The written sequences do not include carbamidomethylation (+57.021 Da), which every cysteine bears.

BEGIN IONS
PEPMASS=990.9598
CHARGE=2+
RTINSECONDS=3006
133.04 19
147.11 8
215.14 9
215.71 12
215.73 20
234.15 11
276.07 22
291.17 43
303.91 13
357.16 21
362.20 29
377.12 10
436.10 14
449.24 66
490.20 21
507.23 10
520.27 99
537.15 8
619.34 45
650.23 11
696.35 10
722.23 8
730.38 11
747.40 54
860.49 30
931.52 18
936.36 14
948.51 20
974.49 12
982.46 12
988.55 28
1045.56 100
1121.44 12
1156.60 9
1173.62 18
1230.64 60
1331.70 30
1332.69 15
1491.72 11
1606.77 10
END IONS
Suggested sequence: LTCDCTGQGGAIQVASAGSK
P(correct): 99%
Theoretical neutral mass: 1979.9041 Da; Precursor error: +0.5 ppm; Bond coverage: 18 of 19; Organism: Mus musculus; Precursor neutral mass: 1979.905 Da; Order taken from the database: L1-T2
Annotated peaks:
imm C(cam): 133.04
y1: 147.11
b2: 215.14
y2: 234.15
internal-CD: 276.07
y3: 291.17
b3-H2O: 357.16
y4: 362.20
internal-TCD: 377.12
internal-CDC: 436.10
y5: 449.24
b4: 490.20
y6: 520.27
y7: 619.34
b5: 650.23
y8-NH3: 730.38
y8: 747.40
y9: 860.49
y10: 931.52
b8: 936.36
p-NH3^2: 982.46
y11: 988.55
y12: 1045.56
b11: 1121.44
y13-NH3: 1156.60
y13: 1173.62
y14: 1230.64
y15: 1331.70
y16: 1491.72
y17: 1606.77

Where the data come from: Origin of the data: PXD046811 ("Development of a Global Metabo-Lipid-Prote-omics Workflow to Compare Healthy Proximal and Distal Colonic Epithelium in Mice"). Source species: Mus musculus. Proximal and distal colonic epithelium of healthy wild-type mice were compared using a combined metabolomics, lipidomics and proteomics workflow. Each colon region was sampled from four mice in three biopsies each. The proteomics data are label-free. Recorded for this sample: genotype: wild type; health: healthy. Digestion was done with trypsin. The instrument was Q Exactive HF-X, and the fragmentation method was HCD.